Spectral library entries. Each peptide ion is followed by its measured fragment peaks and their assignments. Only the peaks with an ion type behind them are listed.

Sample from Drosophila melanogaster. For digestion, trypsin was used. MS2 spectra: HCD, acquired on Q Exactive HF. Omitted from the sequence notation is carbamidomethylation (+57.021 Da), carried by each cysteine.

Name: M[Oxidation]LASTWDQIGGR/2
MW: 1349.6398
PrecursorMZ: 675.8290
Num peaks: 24
101.07 4 imm Q
175.12 19 y1
197.13 25 b2-CH4SO
228.13 17 int IGG
232.14 4 y2
233.13 100 a2
242.15 5 int QI
244.09 9 int DQ
261.13 69 b2
268.17 24 b3-CH4SO
289.16 26 y3
314.15 4 b3-H2O
332.16 46 b3
356.19 5 int QIGG
402.24 12 y4
513.28 4 y5-NH3
530.30 30 y5
645.33 20 y6
831.41 32 y7
932.46 28 y8
1002.47 3 y9-NH3
1019.49 76 y9
1090.53 70 y10
1203.61 4 y11
ID confidence: almost certain

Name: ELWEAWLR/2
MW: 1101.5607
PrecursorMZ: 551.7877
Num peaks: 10
86.10 100 imm L/I
159.09 96 imm W
175.12 48 y1
215.14 58 a2
243.13 11 b2
288.20 14 y2
474.28 11 y3
545.32 56 y4
674.36 59 y5
860.45 52 y6
ID confidence: almost certain

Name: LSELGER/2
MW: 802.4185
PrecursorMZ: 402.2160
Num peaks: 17
84.05 2 imm E-H2O
86.10 100 imm L/I
102.06 7 imm E
143.12 28 int LG-CO
158.09 1 y1-NH3
171.11 2 int LG
173.13 17 a2
175.12 13 y1
183.11 6 b2-H2O
189.09 2 int SE-CO
201.12 11 b2
217.08 2 int SE
312.16 3 b3-H2O
361.18 15 y3
474.27 21 y4
603.31 12 y5
690.35 10 y6
ID confidence: almost certain

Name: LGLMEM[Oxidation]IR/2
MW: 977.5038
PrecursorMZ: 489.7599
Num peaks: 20
84.05 3 imm E-H2O
86.10 100 imm L/I
102.06 2 imm E
104.05 3 imm M
143.12 10 a2
171.11 9 b2
175.12 7 y1
284.20 5 b3
288.20 1 y2
348.16 1 y5^2+
371.24 1 y3-CH4SO
435.24 3 y3
500.28 7 y4-CH4SO
564.28 12 y4
631.32 13 y5-CH4SO
695.32 16 y5
744.41 4 y6-CH4SO
801.43 10 y7-CH4SO
808.41 1 y6
865.43 7 y7
ID confidence: almost certain

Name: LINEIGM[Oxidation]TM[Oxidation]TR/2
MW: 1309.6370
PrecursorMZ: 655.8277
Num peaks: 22
175.12 16 y1
199.18 100 a2
227.18 29 b2
276.17 5 y2
300.16 4 int EIG
339.17 4 int INE-H2O
341.22 23 b3
357.18 29 int INE
442.27 5 a4
453.24 4 b4-NH3
470.26 27 b4
524.25 9 y4
607.29 3 y5-CH4SO
664.31 69 y6-CH4SO
671.29 5 y5
728.31 78 y6
777.39 42 y7-CH4SO
841.39 30 y7
906.44 18 y8-CH4SO
970.44 9 y8
1020.48 50 y9-CH4SO
1084.47 24 y9
ID confidence: almost certain

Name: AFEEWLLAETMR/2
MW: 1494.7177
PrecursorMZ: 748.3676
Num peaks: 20
120.08 88 imm F
159.09 23 imm W
175.12 11 y1
191.12 81 a2
219.11 54 b2
241.08 7 int EE-H2O
259.09 15 int EE
277.12 10 int FE
348.15 14 b3
406.16 9 int FEE
407.21 28 y3
445.17 9 int EEW
536.25 30 y4
607.29 77 y5
663.28 11 b5
720.37 100 y6
833.46 88 y7
1019.54 76 y8
1148.57 40 y9
1277.61 12 y10
ID confidence: almost certain